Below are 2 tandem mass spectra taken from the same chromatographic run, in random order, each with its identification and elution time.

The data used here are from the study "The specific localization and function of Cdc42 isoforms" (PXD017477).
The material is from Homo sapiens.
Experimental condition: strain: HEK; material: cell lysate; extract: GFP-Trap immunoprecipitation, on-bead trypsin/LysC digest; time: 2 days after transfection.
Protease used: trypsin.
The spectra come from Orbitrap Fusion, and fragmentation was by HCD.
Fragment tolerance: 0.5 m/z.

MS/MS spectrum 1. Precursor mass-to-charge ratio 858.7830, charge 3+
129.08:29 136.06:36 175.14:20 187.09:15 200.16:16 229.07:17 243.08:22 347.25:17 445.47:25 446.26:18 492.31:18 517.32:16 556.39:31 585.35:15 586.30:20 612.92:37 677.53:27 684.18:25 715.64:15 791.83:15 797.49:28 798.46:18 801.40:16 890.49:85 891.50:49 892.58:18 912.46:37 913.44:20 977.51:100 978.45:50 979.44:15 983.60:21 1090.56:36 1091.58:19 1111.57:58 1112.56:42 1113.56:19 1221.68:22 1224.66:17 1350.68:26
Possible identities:
* RELADVLDAQIEMLSPFEAVATR, probability 0.99
Labelled peaks:
m/z 129.08: a1
m/z 175.14: y1
m/z 200.16: b3(2+)
m/z 347.25: y3
m/z 446.26: y4
m/z 492.31: b9(2+)
m/z 517.32: y5
m/z 556.39: b10(2+)
m/z 585.35: b5
m/z 612.92: b11(2+)
m/z 677.53: b12(2+)
m/z 797.49: b7
m/z 798.46: b7+i
m/z 890.49: y8
m/z 912.46: b8
m/z 913.44: b8+i
m/z 977.51: y9
m/z 978.45: y9+i
m/z 983.60: b9
m/z 1090.56: y10
m/z 1091.58: y10+i
m/z 1111.57: b10
m/z 1112.56: b10+i
m/z 1221.68: y11
m/z 1224.66: b11
m/z 1350.68: y12
Recorded at 111.1 min

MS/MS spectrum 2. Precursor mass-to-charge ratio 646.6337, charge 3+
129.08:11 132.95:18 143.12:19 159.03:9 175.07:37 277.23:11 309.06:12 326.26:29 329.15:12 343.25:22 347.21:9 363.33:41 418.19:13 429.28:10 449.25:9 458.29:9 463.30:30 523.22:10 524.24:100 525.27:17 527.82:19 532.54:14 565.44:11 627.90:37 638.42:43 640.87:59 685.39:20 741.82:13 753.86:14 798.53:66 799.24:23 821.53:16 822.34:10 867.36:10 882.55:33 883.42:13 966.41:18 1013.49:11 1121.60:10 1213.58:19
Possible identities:
* WRPEDAEEAEHRGAER, probability 0.99
Labelled peaks:
m/z 159.03: imm W
m/z 175.07: y1
m/z 326.26: b2-17
m/z 343.25: b2
m/z 363.33: y6(2+)
m/z 463.30: y8(2+)
m/z 527.82: y9(2+)
m/z 627.90: y11(2+)
m/z 640.87: prec-18(3+)
m/z 685.39: y12(2+)
m/z 753.86: b12(2+)
m/z 798.53: y14(2+)
m/z 867.36: b7-17 or y15-18(2+)
m/z 882.55: b15(2+)
m/z 1013.49: b8
m/z 1213.58: b10
Recorded at 17.4 min